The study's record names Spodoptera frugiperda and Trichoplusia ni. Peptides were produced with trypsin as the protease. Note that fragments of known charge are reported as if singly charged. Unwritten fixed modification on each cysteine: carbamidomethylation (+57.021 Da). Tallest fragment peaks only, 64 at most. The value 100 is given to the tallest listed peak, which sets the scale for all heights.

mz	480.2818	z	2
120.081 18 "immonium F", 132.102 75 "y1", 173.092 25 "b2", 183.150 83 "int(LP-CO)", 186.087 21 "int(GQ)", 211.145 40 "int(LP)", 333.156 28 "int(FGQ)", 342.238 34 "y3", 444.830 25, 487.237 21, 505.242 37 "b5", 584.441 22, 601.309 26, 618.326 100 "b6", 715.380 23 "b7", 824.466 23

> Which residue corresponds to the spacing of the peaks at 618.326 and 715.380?
Here the gap is 97.054, a match for proline (P) with its residue mass of 97.053.

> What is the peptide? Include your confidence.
{"TAFGQLPIL": "99%"}

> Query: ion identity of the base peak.
At m/z 618.326: b6, corresponding to the first 6 residues (TAFGQL), charge 1+.

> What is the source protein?
glutathione transferase (LOC113497263, A0A7E5VWQ0, Trichoplusia ni), residues 47 to 55.

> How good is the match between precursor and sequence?
Using the theoretical m/z of 480.2817, one obtains an error of +0.3 ppm.